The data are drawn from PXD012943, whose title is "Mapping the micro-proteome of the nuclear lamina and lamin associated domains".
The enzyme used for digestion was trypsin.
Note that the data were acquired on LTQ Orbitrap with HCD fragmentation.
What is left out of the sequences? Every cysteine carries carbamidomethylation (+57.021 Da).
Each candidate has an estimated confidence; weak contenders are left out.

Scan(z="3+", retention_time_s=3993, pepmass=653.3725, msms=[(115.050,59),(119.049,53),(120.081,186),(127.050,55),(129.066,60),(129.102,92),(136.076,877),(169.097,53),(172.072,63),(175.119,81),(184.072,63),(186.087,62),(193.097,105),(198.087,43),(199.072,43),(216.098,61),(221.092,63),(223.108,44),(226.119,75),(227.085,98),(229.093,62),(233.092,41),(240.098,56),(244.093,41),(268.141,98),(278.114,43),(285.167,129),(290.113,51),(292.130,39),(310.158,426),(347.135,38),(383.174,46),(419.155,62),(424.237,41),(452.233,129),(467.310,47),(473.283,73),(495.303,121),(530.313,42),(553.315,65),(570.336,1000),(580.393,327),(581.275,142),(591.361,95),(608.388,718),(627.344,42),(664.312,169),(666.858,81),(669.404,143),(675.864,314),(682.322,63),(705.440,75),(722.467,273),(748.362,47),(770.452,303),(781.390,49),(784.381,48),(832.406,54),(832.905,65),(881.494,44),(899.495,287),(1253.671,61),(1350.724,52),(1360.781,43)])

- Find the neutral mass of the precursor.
  (m/z − 1.00728) × 3 = 1957.096 Da.

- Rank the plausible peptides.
  1. QRPLLPK[Biotin]ETVPAVQR, 90%

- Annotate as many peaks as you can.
  570.336: y5, 608.388: b5, 580.393: a5, 675.864: y10 2+, 770.452: y7, 899.495: y8, 669.404: y6, 581.275: int. PK[Biotin]E, 452.233: int. PK[Biotin], 285.167: b2, 495.303: b4, 268.141: b2-NH3, 591.361: b5-NH3, 175.119: y1, 666.858: y10-H2O 2+, 705.440: b6, 473.283: y4, 553.315: y5-NH3, 682.322: int. PK[Biotin]ET, 1253.671: y9, 169.097: int. PA, 1350.724: y10, 781.390: int. PK[Biotin]ETV, 467.310: a4, 530.313: b7 2+, 424.237: int. PK[Biotin]-CO

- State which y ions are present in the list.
  y1, y4, y5, y6, y7, y8, y9 and y10.

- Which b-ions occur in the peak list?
  b2, b4, b5, b6 and b7.

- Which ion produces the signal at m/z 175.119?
  The peak at m/z 175.119 is assigned to y1, which represents the last residue (R), charge 1+.